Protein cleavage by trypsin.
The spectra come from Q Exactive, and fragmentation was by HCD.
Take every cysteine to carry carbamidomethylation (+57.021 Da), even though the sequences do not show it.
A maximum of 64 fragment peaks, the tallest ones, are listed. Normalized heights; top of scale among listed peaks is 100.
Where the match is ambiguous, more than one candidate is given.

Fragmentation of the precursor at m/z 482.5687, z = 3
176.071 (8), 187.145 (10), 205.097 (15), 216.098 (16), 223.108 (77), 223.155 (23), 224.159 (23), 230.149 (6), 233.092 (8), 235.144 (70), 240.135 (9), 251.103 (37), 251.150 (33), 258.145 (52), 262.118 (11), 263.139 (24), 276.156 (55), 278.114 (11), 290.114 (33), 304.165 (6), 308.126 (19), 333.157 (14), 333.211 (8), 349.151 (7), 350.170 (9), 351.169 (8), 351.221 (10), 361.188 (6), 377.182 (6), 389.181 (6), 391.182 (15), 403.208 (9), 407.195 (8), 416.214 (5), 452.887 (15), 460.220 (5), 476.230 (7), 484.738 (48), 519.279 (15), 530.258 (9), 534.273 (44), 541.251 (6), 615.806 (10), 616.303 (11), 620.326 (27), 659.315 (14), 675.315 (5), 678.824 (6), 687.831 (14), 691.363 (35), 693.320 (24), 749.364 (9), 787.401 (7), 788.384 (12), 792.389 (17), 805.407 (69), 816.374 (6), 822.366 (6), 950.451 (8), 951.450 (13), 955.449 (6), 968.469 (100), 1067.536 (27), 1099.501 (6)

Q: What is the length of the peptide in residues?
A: 13 amino acid residues.

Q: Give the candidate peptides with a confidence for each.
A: AGSYVYNATKDEK (99%)

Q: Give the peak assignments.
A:
216.098 b3
223.108 internal-SY-CO
230.149 internal-TK
233.092 internal-SY-H2O
235.144 internal-YV-CO
251.103 internal-SY
258.145 y2-H2O
263.139 internal-YV
276.156 y2
278.114 internal-YN
290.114 internal-GSY-H2O
308.126 internal-GSY
349.151 internal-YNA
350.170 internal-SYV
377.182 internal-VYN
391.182 y3
403.208 y7++
407.195 internal-GSYV
416.214 internal-ATKD
460.220 b5-H2O
476.230 y8-NH3++
484.738 y8++
519.279 y4
534.273 y9++
615.806 y10++
616.303 y10++ isotope
620.326 y5
659.315 y11++
678.824 y12-H2O++
687.831 y12++
691.363 y6
787.401 y7-H2O
788.384 y7-NH3
805.407 y7
950.451 y8-H2O
951.450 y8-NH3
968.469 y8
1067.536 y9